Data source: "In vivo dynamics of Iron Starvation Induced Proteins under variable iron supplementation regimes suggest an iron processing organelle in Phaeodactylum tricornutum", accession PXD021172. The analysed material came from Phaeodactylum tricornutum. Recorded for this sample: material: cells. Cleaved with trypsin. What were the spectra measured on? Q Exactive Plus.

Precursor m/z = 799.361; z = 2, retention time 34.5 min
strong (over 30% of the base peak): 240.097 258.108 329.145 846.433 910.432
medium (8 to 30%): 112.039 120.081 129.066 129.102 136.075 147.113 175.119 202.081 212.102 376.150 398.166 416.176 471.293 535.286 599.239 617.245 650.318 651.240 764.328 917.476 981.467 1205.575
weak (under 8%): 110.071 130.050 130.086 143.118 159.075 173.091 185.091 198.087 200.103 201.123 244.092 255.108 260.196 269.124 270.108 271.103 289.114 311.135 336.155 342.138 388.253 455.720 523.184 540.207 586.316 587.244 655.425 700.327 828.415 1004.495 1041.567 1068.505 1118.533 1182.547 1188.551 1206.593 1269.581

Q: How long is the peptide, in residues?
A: The peptide has 14 residues.

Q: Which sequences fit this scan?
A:
1. (+42.01)-SQASNSAPYDM(+15.99)QIK (prob. 99%)

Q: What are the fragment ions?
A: 147.113: y1 | 260.196: y2 | 388.253: y3 | 535.286: y4 | 650.318: y5 | 910.432: y7 | 455.720: y7++ | 981.467: y8 | 1068.505: y9 | 1182.547: y10 | 1269.581: y11 | 130.050: b1 | 258.108: b2 | 329.145: b3 | 416.176: b4 | 617.245: b6 | 129.102: y1-H2O | 130.086: y1-NH3 | 471.293: y4-CH4SO | 586.316: y5-CH4SO | 846.433: y7-CH4SO | 917.476: y8-CH4SO | 1205.575: y11-CH4SO | 240.097: b2-H2O | 311.135: b3-H2O | 398.166: b4-H2O | 599.239: b6-H2O | 159.075: int AS | 200.103: int QA | 202.081: int SN | 271.103: int SNS-H2O | 289.114: int SNS | 376.150: int PYD | 523.184: int PYDM(+15.99) | 651.240: int PYDM(+15.99)Q | 764.328: int PYDM(+15.99)QI | 136.075: imm(Y)

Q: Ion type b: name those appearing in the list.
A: b1, b2, b3, b4 and b6.

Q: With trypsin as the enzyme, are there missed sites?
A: Missed sites: 0.